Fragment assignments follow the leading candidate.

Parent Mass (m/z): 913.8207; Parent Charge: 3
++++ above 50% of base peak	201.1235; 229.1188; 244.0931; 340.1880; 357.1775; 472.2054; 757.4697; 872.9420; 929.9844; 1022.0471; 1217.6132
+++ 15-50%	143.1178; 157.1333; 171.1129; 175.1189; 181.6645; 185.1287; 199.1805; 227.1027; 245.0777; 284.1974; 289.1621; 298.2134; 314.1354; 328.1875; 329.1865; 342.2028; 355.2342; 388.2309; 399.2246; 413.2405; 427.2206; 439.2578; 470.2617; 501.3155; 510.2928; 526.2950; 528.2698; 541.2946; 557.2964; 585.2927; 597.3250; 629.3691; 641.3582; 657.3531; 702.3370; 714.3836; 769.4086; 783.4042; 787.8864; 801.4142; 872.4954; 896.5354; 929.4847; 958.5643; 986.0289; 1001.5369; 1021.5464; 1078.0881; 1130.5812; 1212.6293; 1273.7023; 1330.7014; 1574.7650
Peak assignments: 175.1189 [y1], 289.1621 [y2], 388.2309 [y3], 501.3155 [y4], 629.3691 [y5], 757.4697 [y6], 872.4954 [y7], 1001.5369 [y8], 1130.5812 [y9], 1217.6132 [y10], 1330.7014 [y11], 1574.7650 [y13], 787.8864 [y13++], 872.9420 [y15++], 929.4847 [y16++], 986.0289 [y17++], 1021.5464 [y18++], 1078.0881 [y19++], 229.1188 [b2], 357.1775 [b3], 472.2054 [b4], 585.2927 [b5], 769.4086 [b7], 201.1235 [a2], 329.1865 [a3], 557.2964 [a5], 143.1178 [internal LG-CO], 157.1333 [internal IA-CO], 171.1129 [internal LG], 185.1287 [internal IA], 244.0931 [internal QD], 245.0777 [internal DE], 284.1974 [internal ILG], 298.2134 [internal IIA], 342.2028 [internal DII], 355.2342 [internal AILG], 399.2246 [internal LGID], 413.2405 [internal DIIA], 470.2617 [internal LQDI], 929.9844 [y16++ M+1], 1022.0471 [y18++ M+1]
Ranked matches:
- DLQDIIAILGIDELSEEDKQLVNR	0.99
Modified residues: none | Theoretical neutral mass: 2738.4338 Da | Error: +2.4 ppm | Cleavages seen: 20 of 23 | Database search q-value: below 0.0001 | Taxon: Mycobacterium tuberculosis | Stretches of unproven order: D1-L2, G10-I11, D12-E13

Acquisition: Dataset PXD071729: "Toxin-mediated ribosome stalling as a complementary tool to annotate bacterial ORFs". Sample from Mycobacterium tuberculosis H37Rv. Proteins were cut into peptides with trypsin. MS/MS acquired on Orbitrap Eclipse.